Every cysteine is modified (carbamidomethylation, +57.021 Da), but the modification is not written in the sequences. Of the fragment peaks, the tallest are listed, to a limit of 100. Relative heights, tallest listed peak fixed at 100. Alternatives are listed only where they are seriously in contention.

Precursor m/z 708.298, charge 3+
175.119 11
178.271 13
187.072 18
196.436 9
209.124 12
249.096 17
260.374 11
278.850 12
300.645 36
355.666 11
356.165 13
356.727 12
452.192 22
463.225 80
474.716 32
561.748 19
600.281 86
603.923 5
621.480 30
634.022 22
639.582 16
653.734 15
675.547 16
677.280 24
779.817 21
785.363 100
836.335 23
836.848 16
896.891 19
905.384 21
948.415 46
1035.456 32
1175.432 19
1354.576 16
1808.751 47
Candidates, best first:
1) GEQHGSSSGSSSSYGQHGSGSR: confident, 99%
Mods: none | Elemental formula: C81H123N31O37 | Matched intensity: 56% | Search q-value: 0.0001 | Protein: Hornerin (HRNR, Q86YZ3) | Position in protein: 1910-1931
Interpreted peaks: y1 at 175.119; b2 at 187.072; y6(2+) at 300.645; y7-H2O(2+) at 355.666; y7-NH3(2+) at 356.165; b4 at 452.192; y5 at 463.225; y9(2+) at 474.716; y11(2+) at 561.748; y6 at 600.281; y8 at 785.363; y10 at 1035.456; y19 at 1808.751

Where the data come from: Digested with trypsin. The experiment used Orbitrap Fusion Lumos as its mass spectrometer.